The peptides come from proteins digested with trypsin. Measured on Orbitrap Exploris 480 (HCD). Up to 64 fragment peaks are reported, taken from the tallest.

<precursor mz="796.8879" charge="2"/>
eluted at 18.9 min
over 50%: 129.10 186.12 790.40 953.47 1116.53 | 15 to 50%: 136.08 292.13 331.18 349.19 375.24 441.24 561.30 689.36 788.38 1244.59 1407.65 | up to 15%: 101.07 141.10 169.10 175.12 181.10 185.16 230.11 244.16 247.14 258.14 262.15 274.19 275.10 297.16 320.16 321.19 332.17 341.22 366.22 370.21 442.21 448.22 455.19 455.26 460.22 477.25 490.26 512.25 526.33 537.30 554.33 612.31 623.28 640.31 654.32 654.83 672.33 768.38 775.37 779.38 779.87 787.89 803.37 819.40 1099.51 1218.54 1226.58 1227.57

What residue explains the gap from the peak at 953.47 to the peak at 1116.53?
The residue matching the gap of 163.06 is tyrosine (Y), residue mass 163.06.

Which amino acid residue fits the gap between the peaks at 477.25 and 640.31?
Gap: 163.06 | Match: tyrosine (Y) | Residue mass: 163.06

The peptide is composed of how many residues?
Residue count: 13.

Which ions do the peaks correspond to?
175.12: y1 +R
262.15: y2 +S
375.24: y3 +L
490.26: y4 +D
561.30: y5 +A
689.36: y6 +Q
790.40: y7 +T
953.47: y8 +Y
1116.53: y9 +Y
1244.59: y10 +Q
1407.65: y11 +Y
768.38: y12^2 +K
186.12: b2 +GK
349.19: b3 +Y
477.25: b4 +Q
640.31: b5 +Y
803.37: b6 +Y
1218.54: b10
672.33: y6-NH3
1099.51: y9-NH3
1226.58: y10-H2O
1227.57: y10-NH3
169.10: b2-NH3
331.18: b3-H2O
460.22: b4-NH3
623.28: b5-NH3
321.19: a3
612.31: a5
787.89: p-H2O^2
788.38: p-NH3^2
230.11: int(TQ)
292.13: int(YQ)
455.19: int(YQY)
101.07: imm. Q
136.08: imm. Y

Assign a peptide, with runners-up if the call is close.
GKYQYYTQADLSR
Certainty: high, 99%